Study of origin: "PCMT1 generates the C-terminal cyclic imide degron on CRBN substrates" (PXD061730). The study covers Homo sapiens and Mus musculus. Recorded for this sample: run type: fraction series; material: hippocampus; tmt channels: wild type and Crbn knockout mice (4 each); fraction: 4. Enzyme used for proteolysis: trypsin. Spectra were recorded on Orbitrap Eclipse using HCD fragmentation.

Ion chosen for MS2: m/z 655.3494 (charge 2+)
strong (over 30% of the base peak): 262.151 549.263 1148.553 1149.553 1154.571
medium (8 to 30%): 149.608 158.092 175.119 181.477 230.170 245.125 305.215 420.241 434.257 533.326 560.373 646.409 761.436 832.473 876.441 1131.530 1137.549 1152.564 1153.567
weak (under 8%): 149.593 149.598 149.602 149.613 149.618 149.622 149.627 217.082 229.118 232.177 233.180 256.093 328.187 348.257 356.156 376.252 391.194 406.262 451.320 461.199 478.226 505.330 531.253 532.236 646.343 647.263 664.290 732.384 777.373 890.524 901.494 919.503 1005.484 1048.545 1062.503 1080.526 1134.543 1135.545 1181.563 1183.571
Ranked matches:
1. [TMTpro]-EVLDASESR (prob. 99%)
Mods: a TMTpro tag on the N-terminus; Explained intensity: 52%; Cleavages seen: 8 of 8; Observed mass: 1308.684 Da; Order not fixed by the main ion series: none
Assignments:
175.119 → y1+
262.151 → y2+
391.194 → y3+
478.226 → y4+
549.263 → y5+
664.290 → y6+
777.373 → y7+
876.441 → y8+
434.257 → b1+
533.326 → b2+
646.409 → b3+
761.436 → b4+
832.473 → b5+
919.503 → b6+
1048.545 → b7+
158.092 → y1-NH3+
245.125 → y2-NH3+
461.199 → y4-NH3+
531.253 → y5-H2O+
532.236 → y5-NH3+
647.263 → y6-NH3+
901.494 → b6-H2O+
406.262 → a1+
505.330 → a2+
646.343 → parent-H2O++
217.082 → int. SE
229.118 → int. LD
328.187 → int. VLD
305.215 → whole tag